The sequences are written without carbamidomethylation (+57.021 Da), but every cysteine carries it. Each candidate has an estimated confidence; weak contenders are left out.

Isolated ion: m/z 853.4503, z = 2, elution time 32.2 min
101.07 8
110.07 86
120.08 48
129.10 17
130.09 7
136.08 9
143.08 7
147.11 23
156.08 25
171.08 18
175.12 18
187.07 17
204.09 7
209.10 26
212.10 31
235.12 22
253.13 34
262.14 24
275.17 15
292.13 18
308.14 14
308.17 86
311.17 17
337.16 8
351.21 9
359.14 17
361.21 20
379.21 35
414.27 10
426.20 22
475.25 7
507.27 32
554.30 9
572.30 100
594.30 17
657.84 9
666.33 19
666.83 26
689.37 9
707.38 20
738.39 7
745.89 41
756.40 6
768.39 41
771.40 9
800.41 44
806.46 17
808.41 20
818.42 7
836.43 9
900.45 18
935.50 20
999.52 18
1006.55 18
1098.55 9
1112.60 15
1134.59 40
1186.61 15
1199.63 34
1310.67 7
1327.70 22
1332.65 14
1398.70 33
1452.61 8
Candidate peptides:
* VAHAQSLVEAQPNVDK | 99%
Modifications: none | From protein: 2-oxoglutarate dehydrogenase complex component E1 (OGDH, Q02218) | Location: 107-122 | Taxon: Homo sapiens | Residues the ladder does not order: V1-A2
Matched peaks:
- y1 +K, 147.11
- y2 +D, 262.14
- y3 +V, 361.21
- y4 +N, 475.25
- y5 +P, 572.30
- y7 +AQ, 771.40
- y8 +E, 900.45
- y9 +V, 999.52
- y10 +L, 1112.60
- y11 +S, 1199.63
- y12 +Q, 1327.70
- y13 +A, 1398.70
- y14²⁺ +H, 768.39
- b3 +VAH, 308.17
- b4 +A, 379.21
- b5 +Q, 507.27
- b6 +S, 594.30
- b7 +L, 707.38
- b8 +V, 806.46
- b9 +E, 935.50
- b10 +A, 1006.55
- b11 +Q, 1134.59
- y1-H2O, 129.10
- y1-NH3, 130.09
- y5-H2O, 554.30
- y12-NH3, 1310.67
- b7-H2O, 689.37
- a4, 351.21
- int(AH), 209.10
- int(PN), 212.10
- int(PNV), 311.17
- int(HAQ), 337.16
- int(EAQP), 426.20
- Imm-Q, 101.07
- Imm-H, 110.07

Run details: organism=Homo sapiens. Recorded for this sample: material: tumor tissue; clinical group: adamantinomatous craniopharyngioma. Proteolysis: trypsin. How were the spectra acquired? On Q Exactive Plus, using HCD.